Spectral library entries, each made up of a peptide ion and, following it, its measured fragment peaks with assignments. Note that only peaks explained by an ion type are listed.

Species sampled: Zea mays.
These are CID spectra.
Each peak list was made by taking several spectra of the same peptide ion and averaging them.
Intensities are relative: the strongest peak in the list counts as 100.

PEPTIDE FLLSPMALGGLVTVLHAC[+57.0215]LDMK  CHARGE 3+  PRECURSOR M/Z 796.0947
<pre>
233.161  22 [a2]
261.154  21 [b2]
278.148  6 [y2]
374.237  23 [b3]
393.172  4 [y3]
413.215  4 [int PMAL]
433.272  8 [a4]
443.257  11 [b4-H2O]
461.270  35 [b4]
558.321  5 [b5]
666.279  5 [y5]
671.672  11 [y19+++]
689.359  6 [b6]
728.875  4 [y13++]
729.377  4 [y13++ isotope]
737.323  7 [y6]
757.387  19 [y14++]
760.396  7 [b7]
790.081  9 [prec-H2O+++]
813.925  15 [y15++]
849.444  13 [y16++]
873.476  6 [b8]
874.383  9 [y7]
914.963  8 [y17++]
954.979  3 [y18-NH3++]
963.492  100 [y18++]
987.465  7 [y8]
1007.006  55 [y19++]
1063.552  36 [y20++]
</pre>
P(correct): 0.99

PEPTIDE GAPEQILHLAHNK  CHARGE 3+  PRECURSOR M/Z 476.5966
<pre>
227.098  11 [int PE]
261.150  13 [y2]
355.154  40 [b4]
360.194  13 [y6++]
398.209  19 [y3]
433.903  84 [y11+++]
468.237  35 [int PEQI]
469.244  42 [y4]
473.277  9 [y8++]
528.793  26 [y9-NH3++]
537.305  27 [y9++]
565.299  10 [y5-NH3]
581.320  25 [int PEQIL]
582.326  58 [y5]
584.309  13 [b11++]
592.820  21 [y10-H2O++]
593.320  26 [y10-H2O++ isotope]
601.827  62 [y10++]
641.842  11 [y11-NH3++]
650.352  100 [y11++]
702.359  11 [y6-NH3]
718.377  23 [int PEQILH]
719.383  65 [y6]
832.466  44 [y7]
928.521  9 [y8-NH3]
945.547  20 [y8]
1073.607  11 [y9]
</pre>
P(correct): 0.99